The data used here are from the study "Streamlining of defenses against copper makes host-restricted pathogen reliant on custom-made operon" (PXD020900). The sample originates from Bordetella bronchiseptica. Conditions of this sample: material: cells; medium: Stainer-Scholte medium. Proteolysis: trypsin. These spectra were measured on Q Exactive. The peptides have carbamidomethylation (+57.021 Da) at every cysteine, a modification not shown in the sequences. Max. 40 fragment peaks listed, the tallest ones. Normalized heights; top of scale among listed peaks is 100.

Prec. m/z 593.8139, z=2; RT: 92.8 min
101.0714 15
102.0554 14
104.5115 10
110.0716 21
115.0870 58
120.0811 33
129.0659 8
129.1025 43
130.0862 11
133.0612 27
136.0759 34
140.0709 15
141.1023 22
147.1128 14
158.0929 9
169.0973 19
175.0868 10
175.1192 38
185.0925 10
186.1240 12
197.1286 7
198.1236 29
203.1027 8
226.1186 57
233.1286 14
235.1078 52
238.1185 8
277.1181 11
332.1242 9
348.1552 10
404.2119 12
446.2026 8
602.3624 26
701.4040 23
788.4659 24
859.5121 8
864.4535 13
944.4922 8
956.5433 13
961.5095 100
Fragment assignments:
175.1192 → y1
864.4535 → y7
961.5095 → y8
226.1186 → b2
158.0929 → y1-NH3
944.4922 → y8-NH3
198.1236 → a2
446.2026 → int(QPYG)
101.0714 → imm Q
102.0554 → imm E
136.0759 → imm Y
Possible identities:
* PQPYGQVLER | 0.85
* other | 0.15
Elemental formula: C53H83N15O16 | Monoisotopic mass: 1185.6142 Da | Explained intensity: 38% | Bond coverage: 3 of 9 | Protein's organism: Bordetella bronchiseptica | Specificity: one end was not made by the enzyme | Residues the ladder does not order: P1-Q2, Y4-E9